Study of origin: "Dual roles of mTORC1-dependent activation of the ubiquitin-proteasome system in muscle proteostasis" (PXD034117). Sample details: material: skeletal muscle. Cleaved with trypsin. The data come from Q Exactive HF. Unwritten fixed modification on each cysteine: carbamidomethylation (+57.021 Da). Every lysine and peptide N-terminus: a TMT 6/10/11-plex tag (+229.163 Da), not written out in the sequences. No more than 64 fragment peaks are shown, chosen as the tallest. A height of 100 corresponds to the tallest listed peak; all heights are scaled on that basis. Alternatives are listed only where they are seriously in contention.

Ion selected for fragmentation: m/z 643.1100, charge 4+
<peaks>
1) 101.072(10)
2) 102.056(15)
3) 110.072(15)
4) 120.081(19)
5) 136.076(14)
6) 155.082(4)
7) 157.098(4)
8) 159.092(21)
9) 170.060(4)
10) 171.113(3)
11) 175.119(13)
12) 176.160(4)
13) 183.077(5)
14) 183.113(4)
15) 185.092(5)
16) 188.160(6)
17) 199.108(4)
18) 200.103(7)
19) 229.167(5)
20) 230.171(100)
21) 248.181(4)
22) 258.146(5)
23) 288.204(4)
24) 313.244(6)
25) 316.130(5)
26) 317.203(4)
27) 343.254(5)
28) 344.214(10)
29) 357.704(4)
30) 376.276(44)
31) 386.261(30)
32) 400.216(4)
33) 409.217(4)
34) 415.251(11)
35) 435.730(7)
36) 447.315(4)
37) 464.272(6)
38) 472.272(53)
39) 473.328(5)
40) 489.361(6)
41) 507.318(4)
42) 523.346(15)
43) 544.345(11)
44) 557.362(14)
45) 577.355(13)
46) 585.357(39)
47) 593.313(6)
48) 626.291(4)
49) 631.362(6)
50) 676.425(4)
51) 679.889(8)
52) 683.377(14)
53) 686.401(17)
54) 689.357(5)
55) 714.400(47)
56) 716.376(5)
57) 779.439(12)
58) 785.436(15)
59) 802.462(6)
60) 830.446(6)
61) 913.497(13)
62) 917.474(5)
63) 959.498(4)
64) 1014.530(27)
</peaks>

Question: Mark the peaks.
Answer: y1 at 376.276, y2 at 523.346, y3 at 683.377, y4 at 830.446, y5 at 917.474, y6 at 1014.530, y7^2+ at 686.401, y8^2+ at 779.439, b1 at 344.214, b2 at 415.251, b3 at 472.272, b4 at 585.357, b5 at 714.400, b6 at 785.436, b7 at 913.497, a4 at 557.362, int PS-CO at 157.098, int GI at 171.113, int PS at 185.092, int AQ at 200.103, int WK at 544.345, Q immonium at 101.072, E immonium at 102.056, F immonium at 120.081, W immonium at 159.092, tag ion at 230.171

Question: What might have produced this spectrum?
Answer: NAGIEAQVWKPSFCFK (99%)

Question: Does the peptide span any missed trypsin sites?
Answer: It has none.

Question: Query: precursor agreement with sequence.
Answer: We calculate m/z 643.1106, so the error is -0.9 ppm.